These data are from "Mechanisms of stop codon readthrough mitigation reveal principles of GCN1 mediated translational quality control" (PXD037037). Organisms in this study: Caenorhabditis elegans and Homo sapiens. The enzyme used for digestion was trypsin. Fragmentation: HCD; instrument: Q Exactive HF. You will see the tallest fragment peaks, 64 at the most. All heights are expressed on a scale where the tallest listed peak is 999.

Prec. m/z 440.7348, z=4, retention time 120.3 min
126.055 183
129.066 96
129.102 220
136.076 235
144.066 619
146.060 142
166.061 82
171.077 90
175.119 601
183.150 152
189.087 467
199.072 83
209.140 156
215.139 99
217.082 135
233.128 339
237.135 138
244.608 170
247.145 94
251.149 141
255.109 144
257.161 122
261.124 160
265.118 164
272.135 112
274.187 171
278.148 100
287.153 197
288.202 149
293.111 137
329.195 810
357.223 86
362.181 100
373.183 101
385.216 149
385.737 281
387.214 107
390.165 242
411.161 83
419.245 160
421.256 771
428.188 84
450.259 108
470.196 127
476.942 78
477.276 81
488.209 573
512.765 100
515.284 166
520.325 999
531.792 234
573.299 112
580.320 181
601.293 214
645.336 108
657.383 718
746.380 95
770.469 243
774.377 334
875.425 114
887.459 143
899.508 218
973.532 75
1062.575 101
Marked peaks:
* 175.119 = y1
* 274.187 = y2
* 421.256 = y3
* 520.325 = y4
* 657.383 = y5
* 329.195 = y5 2+
* 770.469 = y6
* 385.737 = y6 2+
* 899.508 = y7
* 450.259 = y7 2+
* 1062.575 = y8
* 531.792 = y8 2+
* 580.320 = y9 2+
* 387.214 = y9 3+
* 476.942 = y11 3+
* 515.284 = y12 3+
* 217.082 = b2
* 488.209 = b4
* 244.608 = b4 2+
* 601.293 = b5
* 257.161 = y2-NH3
* 199.072 = b2-H2O
* 470.196 = b4-H2O
* 189.087 = a2
* 573.299 = a5
* 209.140 = HV-CO internal
* 233.128 = PY-CO internal
* 237.135 = HV internal
* 247.145 = VF internal
* 251.149 = IH internal
* 261.124 = PY internal
* 265.118 = YE-CO internal
* 272.135 = DR internal
* 293.111 = YE internal
* 373.183 = TDR internal
* 385.216 = DRL internal
* 390.165 = PYE internal
* 136.076 = imm Y
* 477.276 = y11 3+ M+1
Sequences that fit: {"DTDRLPYEIHVFVR": "99%"}
PTMs: none; Formula: C80H122N22O23; Explained intensity: 73%; Bond coverage: 12 of 13; From protein: Alpha-mannosidase (aman-1, Q20829); Protein positions: 528-541; Protein's organism: Caenorhabditis elegans; Neutral mass: 1758.910 Da